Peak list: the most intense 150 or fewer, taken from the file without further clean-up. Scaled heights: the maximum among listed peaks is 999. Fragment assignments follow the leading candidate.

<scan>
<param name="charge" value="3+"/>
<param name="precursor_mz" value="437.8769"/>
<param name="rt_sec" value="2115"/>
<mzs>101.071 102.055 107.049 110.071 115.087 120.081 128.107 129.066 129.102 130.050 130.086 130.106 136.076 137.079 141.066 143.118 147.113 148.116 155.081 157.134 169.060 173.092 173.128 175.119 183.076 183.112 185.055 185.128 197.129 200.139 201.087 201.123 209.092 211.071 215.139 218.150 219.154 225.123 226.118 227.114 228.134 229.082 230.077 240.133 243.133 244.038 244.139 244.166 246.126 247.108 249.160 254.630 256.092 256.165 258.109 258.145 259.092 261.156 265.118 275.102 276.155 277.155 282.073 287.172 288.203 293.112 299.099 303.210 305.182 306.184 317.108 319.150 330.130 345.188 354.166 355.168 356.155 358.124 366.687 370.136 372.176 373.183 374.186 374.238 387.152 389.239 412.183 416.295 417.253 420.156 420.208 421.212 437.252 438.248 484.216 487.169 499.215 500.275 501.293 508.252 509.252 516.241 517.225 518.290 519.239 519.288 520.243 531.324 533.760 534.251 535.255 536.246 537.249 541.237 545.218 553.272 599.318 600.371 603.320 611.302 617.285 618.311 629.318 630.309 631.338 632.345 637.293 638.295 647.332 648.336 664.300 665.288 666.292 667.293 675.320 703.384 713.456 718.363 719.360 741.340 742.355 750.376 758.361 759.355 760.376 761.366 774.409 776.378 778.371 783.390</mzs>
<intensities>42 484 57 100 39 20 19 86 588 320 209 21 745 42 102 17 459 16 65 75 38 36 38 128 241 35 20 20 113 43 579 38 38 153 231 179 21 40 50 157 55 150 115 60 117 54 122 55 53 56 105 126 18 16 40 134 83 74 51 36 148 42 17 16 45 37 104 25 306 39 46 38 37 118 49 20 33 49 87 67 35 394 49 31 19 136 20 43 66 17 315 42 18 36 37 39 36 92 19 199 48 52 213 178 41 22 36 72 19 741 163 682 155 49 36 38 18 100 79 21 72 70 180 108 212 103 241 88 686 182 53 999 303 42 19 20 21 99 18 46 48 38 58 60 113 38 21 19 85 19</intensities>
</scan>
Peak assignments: 147.113 y1 | 218.150 y2 | 305.182 y3 | 420.208 y4 | 534.251 y5 | 647.332 y6 | 776.378 y7 | 244.139 b2 | 373.183 b3 | 536.246 b4 | 665.288 b5 | 778.371 b6 | 129.102 y1-H2O | 130.086 y1-NH3 | 200.139 y2-H2O | 201.123 y2-NH3 | 287.172 y3-H2O | 516.241 y5-H2O | 517.225 y5-NH3 | 629.318 y6-H2O | 630.309 y6-NH3 | 758.361 y7-H2O | 759.355 y7-NH3 | 227.114 b2-NH3 | 356.155 b3-NH3 | 345.188 a3 | 508.252 a4 | 637.293 a5 | 750.376 a6 | 215.139 internal Q[+0.9840]L-CO | 228.134 internal LN | 230.077 internal ND | 243.133 internal Q[+0.9840]L | 265.118 internal EY-CO | 275.102 internal EY-H2O | 293.112 internal EY | 299.099 internal NDS-H2O | 317.108 internal NDS | 520.243 internal YQ[+0.9840]LN | 102.055 Imm-E | 136.076 Imm-Y | 130.106 y1-H2O isotope | 137.079 Imm-Y isotope | 148.116 y1 isotope | 219.154 y2 isotope | 306.184 y3 isotope | 374.186 b3 isotope | 421.212 y4 isotope | 509.252 a4 isotope | 535.255 y5 isotope | 537.249 b4 isotope | 638.295 a5 isotope | 648.336 y6 isotope | 666.292 b5 isotope | 667.293 b5 2nd isotope
Peptide call: SREYQ[+0.9840]LNDSAK
Est. probability: 99%
Elemental formula: C54H86N16O22
Mass error: -1.1 ppm
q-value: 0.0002
Organism: Mus musculus
Neutral mass: 1310.609 Da
Order taken from the database: S1-R2

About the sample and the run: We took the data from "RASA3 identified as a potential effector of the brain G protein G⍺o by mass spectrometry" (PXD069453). The sample was prepared from Mus musculus. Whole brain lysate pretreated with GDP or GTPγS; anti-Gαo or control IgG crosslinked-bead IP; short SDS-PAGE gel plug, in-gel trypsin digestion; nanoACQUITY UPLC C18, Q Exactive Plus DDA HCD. Sample conditions: material: whole brain lysate immunoprecipitate; treatment: anti-Gαo IP, GDP; dose: 100 µM nucleotide; extract: gel plug in-gel tryptic digest. The peptides result from digestion with trypsin. Recorded on Q Exactive Plus.